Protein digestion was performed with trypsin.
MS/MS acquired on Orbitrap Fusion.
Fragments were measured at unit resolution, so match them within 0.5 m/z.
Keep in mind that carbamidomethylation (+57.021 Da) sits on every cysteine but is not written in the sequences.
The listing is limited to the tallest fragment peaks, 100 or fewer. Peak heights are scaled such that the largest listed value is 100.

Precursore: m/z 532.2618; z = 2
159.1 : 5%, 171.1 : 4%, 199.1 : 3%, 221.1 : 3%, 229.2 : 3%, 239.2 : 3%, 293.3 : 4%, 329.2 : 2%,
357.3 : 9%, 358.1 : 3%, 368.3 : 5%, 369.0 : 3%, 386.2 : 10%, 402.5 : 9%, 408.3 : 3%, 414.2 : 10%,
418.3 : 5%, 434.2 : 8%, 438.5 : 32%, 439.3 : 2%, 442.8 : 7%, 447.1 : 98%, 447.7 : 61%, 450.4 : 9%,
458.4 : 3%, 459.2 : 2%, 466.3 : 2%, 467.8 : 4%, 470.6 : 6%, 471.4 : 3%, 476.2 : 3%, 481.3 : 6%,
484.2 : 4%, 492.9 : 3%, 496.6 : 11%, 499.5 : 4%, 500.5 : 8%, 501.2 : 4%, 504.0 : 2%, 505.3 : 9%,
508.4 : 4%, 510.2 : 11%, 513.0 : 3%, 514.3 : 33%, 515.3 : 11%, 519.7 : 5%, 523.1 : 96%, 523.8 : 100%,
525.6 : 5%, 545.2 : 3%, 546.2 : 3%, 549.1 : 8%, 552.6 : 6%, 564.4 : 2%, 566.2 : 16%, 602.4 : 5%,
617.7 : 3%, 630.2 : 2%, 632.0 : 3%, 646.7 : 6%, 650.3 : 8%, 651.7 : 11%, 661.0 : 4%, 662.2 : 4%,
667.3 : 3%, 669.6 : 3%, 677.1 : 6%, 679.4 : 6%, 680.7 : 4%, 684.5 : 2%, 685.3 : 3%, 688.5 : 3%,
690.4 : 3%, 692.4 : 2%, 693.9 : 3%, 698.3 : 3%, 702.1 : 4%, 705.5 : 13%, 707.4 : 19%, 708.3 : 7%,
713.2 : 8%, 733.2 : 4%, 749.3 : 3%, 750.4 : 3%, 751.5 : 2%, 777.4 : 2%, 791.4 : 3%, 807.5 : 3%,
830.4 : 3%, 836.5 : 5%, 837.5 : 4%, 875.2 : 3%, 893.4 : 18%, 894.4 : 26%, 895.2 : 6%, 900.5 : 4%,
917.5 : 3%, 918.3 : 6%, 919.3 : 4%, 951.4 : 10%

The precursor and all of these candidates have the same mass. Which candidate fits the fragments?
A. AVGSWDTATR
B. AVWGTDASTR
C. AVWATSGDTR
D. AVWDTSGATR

B
Matched b and y ions per candidate: 8 for A, 12 for B, 7 for C and 6 for D.

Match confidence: firm, 99%
Assigned peaks:
159.1 → Imm-W
171.1 → b2
329.2 → a3
357.3 → b3
358.1 → b3 isotope
386.2 → a4
414.2 → b4
434.2 → y4
447.1 → y8(2+)
496.6 → y9(2+)
523.1 → precursor-H2O(2+)
549.1 → y5
650.3 → y6
707.4 → y7
708.3 → y7 isotope
893.4 → y8